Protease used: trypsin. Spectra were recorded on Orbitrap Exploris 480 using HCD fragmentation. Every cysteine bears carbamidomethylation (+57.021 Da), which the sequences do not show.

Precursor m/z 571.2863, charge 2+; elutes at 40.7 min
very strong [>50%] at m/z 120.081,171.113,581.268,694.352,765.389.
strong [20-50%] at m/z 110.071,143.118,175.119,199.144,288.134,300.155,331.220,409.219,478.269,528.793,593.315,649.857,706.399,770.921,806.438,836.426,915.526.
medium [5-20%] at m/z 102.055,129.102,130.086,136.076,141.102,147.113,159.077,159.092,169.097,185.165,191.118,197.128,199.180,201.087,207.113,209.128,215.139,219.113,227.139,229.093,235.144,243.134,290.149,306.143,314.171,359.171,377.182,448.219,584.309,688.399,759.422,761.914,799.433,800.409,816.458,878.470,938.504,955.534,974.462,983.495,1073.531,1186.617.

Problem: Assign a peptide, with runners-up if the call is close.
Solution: ASFAAIGDSFR [99%]

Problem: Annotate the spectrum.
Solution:
- Imm-F, 120.081
- b2, 159.077
- y1, 175.119
- b3-H2O, 288.134
- int FAA, 290.149
- b3, 306.143
- b4-H2O, 359.171
- b4, 377.182
- y3, 409.219
- b5, 448.219
- y5, 581.268
- y6, 694.352
- y7, 765.389
- y8, 836.426
- y9, 983.495

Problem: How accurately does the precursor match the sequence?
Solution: The calculated value is m/z 571.2855, and the resulting error is +1.5 ppm.

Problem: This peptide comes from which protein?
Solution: Formyltetrahydrofolate deformylase (purU, D6B0N5, Streptomyces albidoflavus), residues 81 to 91.

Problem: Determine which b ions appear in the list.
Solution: b2, b3, b4 and b5.